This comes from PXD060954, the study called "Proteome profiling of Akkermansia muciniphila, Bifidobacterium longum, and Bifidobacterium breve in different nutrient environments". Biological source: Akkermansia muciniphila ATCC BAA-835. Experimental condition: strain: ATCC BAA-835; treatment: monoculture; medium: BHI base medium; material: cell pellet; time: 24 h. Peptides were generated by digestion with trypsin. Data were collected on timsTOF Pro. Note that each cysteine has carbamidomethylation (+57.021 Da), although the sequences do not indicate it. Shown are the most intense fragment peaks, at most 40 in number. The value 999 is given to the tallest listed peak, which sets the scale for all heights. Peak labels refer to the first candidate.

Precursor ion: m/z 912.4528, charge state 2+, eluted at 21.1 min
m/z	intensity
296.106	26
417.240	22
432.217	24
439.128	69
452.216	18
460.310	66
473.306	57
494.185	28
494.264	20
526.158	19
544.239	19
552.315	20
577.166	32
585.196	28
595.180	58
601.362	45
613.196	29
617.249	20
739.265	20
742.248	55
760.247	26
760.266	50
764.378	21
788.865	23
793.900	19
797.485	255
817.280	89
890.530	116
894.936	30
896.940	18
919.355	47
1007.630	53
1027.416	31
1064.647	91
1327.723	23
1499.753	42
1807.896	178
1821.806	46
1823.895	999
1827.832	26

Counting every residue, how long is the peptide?
The peptide has 16 residues.

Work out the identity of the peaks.
m/z 296.11: a2
m/z 439.13: b3
m/z 473.31: y4
m/z 526.16: b4
m/z 552.32: int(PVQNI)
m/z 585.20: a5
m/z 595.18: b5-H2O
m/z 601.36: y5
m/z 613.20: b5
m/z 742.25: b6-H2O
m/z 760.27: b6
m/z 797.49: y7
m/z 817.28: b7
m/z 1007.63: y9
m/z 1027.42: b9
m/z 1064.65: y10
m/z 1823.90: p

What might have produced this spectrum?
CYDSSFGPIPVQNIVK
Est. probability: 99%

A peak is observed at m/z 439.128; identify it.
For m/z 439.128, the assignment is b3: the first 3 residues (CYD), charge 1+.

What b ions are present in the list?
b3, b4, b5, b6, b7 and b9.